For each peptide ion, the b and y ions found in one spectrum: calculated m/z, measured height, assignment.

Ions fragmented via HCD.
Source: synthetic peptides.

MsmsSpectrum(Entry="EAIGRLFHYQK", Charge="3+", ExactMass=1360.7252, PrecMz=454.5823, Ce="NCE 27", peaks=[(147.113, 0.251, "y1+"), (201.087, 0.162, "b2+"), (275.171, 0.083, "y2+"), (288.150, 0.161, "y4++"), (361.685, 0.041, "y5++"), (418.227, 0.023, "y6++"), (438.235, 0.285, "y3+"), (496.277, 0.032, "y7++"), (524.788, 1.000, "y8++"), (544.288, 0.076, "b9++"), (575.294, 0.214, "y4+"), (581.330, 0.776, "y9++"), (608.317, 0.359, "b10++"), (616.849, 0.284, "y10++"), (722.362, 0.057, "y5+")])

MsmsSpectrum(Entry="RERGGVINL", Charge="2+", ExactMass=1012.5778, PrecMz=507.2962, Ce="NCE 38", peaks=[(132.102, 0.354, "y1+"), (246.145, 0.820, "y2+"), (250.140, 0.083, "b4++"), (278.651, 0.251, "b5++"), (286.151, 0.332, "b2+"), (328.185, 0.707, "b6++"), (359.229, 0.062, "y3+"), (384.727, 0.987, "b7++"), (441.749, 1.000, "b8++"), (556.295, 0.089, "b5+"), (655.363, 0.332, "b6+"), (728.441, 0.200, "y7+"), (768.448, 0.219, "b7+"), (857.484, 0.162, "y8+"), (882.490, 0.065, "b8+")])

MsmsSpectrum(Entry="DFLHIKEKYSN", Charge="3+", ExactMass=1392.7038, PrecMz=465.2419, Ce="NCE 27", peaks=[(133.061, 0.100, "y1+"), (220.093, 0.052, "y2+"), (263.103, 0.140, "b2+"), (376.187, 0.024, "b3+"), (383.156, 0.020, "y3+"), (384.698, 0.043, "y6++"), (441.240, 0.053, "y7++"), (506.285, 0.011, "b8++"), (509.769, 0.340, "y8++"), (511.251, 0.026, "y4+"), (513.246, 0.040, "b4+"), (566.311, 1.000, "y9++"), (587.816, 0.023, "b9++"), (626.330, 0.018, "b5+"), (631.332, 0.076, "b10++"), (639.846, 0.102, "y10++"), (768.389, 0.064, "y6+"), (881.473, 0.080, "y7+"), (883.467, 0.006, "b7+"), (1018.532, 0.002, "y8+")])

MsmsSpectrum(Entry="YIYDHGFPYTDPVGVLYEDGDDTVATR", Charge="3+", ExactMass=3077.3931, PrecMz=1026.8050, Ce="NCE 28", peaks=[(175.119, 0.135, "y1+"), (276.167, 0.106, "y2+"), (277.155, 0.144, "b2+"), (347.204, 0.248, "y3+"), (446.272, 0.084, "y4+"), (547.320, 0.172, "y5+"), (621.268, 0.125, "y11++"), (662.347, 0.202, "y6+"), (677.810, 0.095, "y12++"), (686.796, 0.168, "b11++"), (692.304, 0.055, "b5+"), (735.322, 0.161, "b12++"), (749.325, 0.068, "b6+"), (777.374, 0.101, "y7+"), (784.856, 0.116, "b13++"), (813.367, 0.449, "b14++"), (834.395, 0.472, "y8+"), (853.915, 0.270, "y16++"), (862.901, 0.377, "b15++"), (896.394, 0.515, "b7+"), (911.429, 0.042, "y17++"), (919.443, 0.135, "b16++"), (949.422, 0.739, "y9+"), (1078.465, 0.880, "y10+"), (1092.011, 0.077, "y20++"), (1156.510, 0.102, "b9+"), (1241.528, 1.000, "y11+"), (1257.557, 0.105, "b10+"), (1354.612, 0.639, "y12+"), (1372.584, 0.600, "b11+"), (1453.681, 0.074, "y13+"), (1510.702, 0.242, "y14+"), (1568.706, 0.143, "b13+"), (1625.727, 0.154, "b14+"), (1724.796, 0.110, "b15+"), (1837.880, 0.049, "b16+")])